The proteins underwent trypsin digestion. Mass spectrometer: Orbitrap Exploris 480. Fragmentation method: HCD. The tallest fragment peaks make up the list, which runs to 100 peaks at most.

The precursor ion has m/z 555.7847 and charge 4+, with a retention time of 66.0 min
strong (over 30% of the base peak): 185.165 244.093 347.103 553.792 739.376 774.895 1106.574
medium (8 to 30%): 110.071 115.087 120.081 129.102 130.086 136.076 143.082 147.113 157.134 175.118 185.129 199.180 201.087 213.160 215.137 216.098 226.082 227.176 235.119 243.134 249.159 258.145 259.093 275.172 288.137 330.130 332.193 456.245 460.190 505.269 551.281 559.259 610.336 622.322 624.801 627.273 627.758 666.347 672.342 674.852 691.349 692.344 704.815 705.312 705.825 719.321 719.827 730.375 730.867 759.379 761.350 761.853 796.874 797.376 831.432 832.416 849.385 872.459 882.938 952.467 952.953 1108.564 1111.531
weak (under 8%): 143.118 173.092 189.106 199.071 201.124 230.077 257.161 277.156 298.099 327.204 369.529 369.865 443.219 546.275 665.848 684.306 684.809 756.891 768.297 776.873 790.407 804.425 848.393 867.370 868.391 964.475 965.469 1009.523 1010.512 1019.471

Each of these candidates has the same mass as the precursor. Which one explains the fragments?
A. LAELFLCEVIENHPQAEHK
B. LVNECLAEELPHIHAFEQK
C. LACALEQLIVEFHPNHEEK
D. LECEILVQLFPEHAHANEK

The answer is B. A count of matched b and y ions gives 3 for A, 22 for B, 3 for C and 2 for D.

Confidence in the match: secure
Ions assigned:
- 110.071: H immonium
- 120.081: F immonium
- 129.102: y1-18
- 130.086: y1-17
- 147.113: y1
- 157.134: int. LA-28
- 173.092: int. AE-28
- 185.129: int. LA
- 185.165: a2
- 201.087: int. AE
- 213.160: b2
- 215.137: int. EL-28
- 216.098: int. NE-28
- 226.082: int. NE-18
- 235.119: int. PH
- 243.134: int. EL
- 244.093: int. NE
- 257.161: y2-18
- 258.145: y2-17
- 259.093: int. EE
- 275.172: y2
- 288.137: int. CLA
- 327.204: b3
- 330.130: int. AEE
- 347.103: int. NEC
- 369.529: y9^3
- 369.865: y9^3 M+1
- 456.245: b4
- 460.190: int. NECL
- 505.269: y8^2
- 551.281: y4
- 553.792: y9^2
- 559.259: b5
- 610.336: y10^2
- 622.322: y5
- 665.848: y11-18^2
- 666.347: y11-17^2
- 672.342: b6
- 674.852: y11^2
- 730.375: y12-18^2
- 730.867: y12-17^2
- 739.376: y12^2
- 759.379: y6
- 774.895: y13^2
- 831.432: y14^2
- 872.459: y7
- 882.938: y15^2
- 964.475: b17-18^2
- 1009.523: y8
- 1106.574: y9